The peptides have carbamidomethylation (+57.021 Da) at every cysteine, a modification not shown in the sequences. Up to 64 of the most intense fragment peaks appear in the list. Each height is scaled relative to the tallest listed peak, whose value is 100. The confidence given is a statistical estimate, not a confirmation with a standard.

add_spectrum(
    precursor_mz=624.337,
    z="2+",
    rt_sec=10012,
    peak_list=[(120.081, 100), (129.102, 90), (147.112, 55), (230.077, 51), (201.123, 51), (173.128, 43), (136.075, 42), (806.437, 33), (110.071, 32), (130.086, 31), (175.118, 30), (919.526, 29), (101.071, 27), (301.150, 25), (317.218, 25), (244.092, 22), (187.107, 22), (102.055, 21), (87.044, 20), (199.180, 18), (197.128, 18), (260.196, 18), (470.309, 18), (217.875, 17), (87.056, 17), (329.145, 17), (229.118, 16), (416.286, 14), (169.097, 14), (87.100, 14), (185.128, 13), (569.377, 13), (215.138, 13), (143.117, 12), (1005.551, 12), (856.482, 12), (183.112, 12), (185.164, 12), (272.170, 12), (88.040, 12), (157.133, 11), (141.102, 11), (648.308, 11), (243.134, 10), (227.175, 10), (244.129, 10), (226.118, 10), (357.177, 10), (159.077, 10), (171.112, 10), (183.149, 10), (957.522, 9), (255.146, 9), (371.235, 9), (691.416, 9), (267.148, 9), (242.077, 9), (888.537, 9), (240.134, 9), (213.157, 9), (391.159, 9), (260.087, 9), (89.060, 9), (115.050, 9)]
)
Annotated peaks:
m/z 87.056: a2
m/z 88.040: D immonium
m/z 101.071: Q immonium
m/z 115.050: b2
m/z 120.081: F immonium
m/z 129.102: y1-H2O
m/z 130.086: y1-NH3
m/z 147.112: y1
m/z 230.077: b3
m/z 260.196: y2
m/z 301.150: a4
m/z 317.218: y3
m/z 329.145: b4
m/z 357.177: int(IDQ)
m/z 391.159: int(DQF)
m/z 416.286: y4
m/z 691.416: y6
m/z 806.437: y7
m/z 919.526: y8
Proposed sequence: GGDVIDQFVGIK (confidence 99%)
Modifications: none
Formula: C56H90N14O18
Explained intensity: 45%
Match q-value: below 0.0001

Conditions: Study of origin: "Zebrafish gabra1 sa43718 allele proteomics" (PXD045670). Origin (species): Danio rerio. Sample details: material: whole brain homogenate. The peptides result from digestion with trypsin. Analysis was carried out on Q Exactive.